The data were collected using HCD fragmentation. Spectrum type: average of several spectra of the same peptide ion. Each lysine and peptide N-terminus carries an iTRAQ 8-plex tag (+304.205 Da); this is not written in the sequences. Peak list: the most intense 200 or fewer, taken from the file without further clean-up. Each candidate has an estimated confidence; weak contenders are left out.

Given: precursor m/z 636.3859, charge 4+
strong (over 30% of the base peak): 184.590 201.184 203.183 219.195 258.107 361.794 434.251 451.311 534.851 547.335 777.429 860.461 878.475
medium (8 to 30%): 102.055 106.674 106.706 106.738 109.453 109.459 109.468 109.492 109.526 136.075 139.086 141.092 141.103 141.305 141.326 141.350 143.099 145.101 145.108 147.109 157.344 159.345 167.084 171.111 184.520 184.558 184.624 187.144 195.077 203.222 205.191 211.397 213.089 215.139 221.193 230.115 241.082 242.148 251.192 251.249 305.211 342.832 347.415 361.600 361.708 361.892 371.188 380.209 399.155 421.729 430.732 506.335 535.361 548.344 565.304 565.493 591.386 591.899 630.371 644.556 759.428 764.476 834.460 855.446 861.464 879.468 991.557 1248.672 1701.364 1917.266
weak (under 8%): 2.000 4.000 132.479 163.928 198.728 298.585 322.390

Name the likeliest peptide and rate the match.
ELTETLQEIIGAGKK, near certain

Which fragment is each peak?
451.311 is y1; 506.335 is y4^2; 534.851 is y5^2; 591.386 is y6^2; 434.251 is b1; 547.335 is b2; 777.429 is b4; 878.475 is b5; 991.557 is b6; 1248.672 is b8; 630.371 is b3-H2O; 759.428 is b4-H2O; 860.461 is b5-H2O; 242.148 is int IGA; 371.188 is int LQE; 102.055 is imm. E; 305.211 is cleaved tag; 535.361 is y5^2 isotope; 548.344 is b2 isotope; 861.464 is b5-H2O isotope; 879.468 is b5 isotope

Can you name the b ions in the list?
b1, b2, b4, b5, b6 and b8.

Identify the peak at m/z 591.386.
Ion y6^2 is the peak at m/z 591.386: the last 6 residues (IGAGKK), charge 2+.

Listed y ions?
y1, y4, y5 and y6.

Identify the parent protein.
ATP synthase subunit O, mitochondrial (At5g13450, Q96251), residues 176 to 190.